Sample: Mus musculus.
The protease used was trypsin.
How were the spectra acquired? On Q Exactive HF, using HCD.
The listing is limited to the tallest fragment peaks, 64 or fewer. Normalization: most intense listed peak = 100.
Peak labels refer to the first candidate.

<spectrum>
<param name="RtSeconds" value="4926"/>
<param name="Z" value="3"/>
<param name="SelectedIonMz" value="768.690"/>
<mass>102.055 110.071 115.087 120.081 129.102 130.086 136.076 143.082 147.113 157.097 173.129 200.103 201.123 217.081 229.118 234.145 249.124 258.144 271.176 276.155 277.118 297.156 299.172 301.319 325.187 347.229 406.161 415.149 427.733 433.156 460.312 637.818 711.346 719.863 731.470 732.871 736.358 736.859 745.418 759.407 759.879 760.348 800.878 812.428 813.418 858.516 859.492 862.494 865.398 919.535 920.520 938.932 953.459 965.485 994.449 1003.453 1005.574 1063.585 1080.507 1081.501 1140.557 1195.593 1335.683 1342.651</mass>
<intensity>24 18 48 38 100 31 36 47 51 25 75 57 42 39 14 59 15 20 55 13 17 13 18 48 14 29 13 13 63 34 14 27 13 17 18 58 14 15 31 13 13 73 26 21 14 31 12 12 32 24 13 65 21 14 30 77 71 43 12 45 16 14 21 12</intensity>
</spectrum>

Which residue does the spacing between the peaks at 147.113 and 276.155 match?
Gap 129.042: glutamate (E), residue mass 129.043.

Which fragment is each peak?
y_1 (147.11); y_2 (276.16); y_9 (1195.59); y_11++ (736.36); y_12++ (800.88); y_13++ (865.40); y_14++ (938.93); y_15++ (1003.45); y_17++ (1081.50); b_2 (143.08); b_3 (200.10); b_4 (299.17); y_1-H2O (129.10); y_1-NH3 (130.09); y_2-H2O (258.14); y_15-H2O++ (994.45); a_2 (115.09); a_4 (271.18); EFE internal (406.16); immonium E (102.06); immonium F (120.08); immonium Y (136.08); y_11++ M+1 (736.86)

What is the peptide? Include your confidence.
AAGVEFEEEFLETREQYEK
Est. probability: 99%

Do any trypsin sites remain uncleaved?
The peptide has 1, after R14.